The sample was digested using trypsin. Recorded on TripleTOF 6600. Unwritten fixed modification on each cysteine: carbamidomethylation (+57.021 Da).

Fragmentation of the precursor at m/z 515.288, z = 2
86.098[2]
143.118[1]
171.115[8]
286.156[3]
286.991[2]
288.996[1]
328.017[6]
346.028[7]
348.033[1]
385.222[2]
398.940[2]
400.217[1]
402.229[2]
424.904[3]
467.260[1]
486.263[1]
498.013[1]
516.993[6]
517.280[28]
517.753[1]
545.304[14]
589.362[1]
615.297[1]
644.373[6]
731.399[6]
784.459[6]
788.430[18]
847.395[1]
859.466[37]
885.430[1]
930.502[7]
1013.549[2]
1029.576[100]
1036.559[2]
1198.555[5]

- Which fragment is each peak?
  Imm-L/I 86.098; a2 143.118; b2 171.115; y2-H2O 286.156; b6-H2O 467.260; y5 545.304; y6 644.373; y7 731.399; y8 788.430; y9 859.466; y10 930.502; p 1029.576

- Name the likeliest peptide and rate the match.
  VAAGSVGIAER (confidence 99%)

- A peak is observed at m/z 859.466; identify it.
  The peak at m/z 859.466 is y9: the last 9 residues (AGSVGIAER), charge 1+.

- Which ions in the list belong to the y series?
  y5, y6, y7, y8, y9 and y10.

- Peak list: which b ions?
  b2.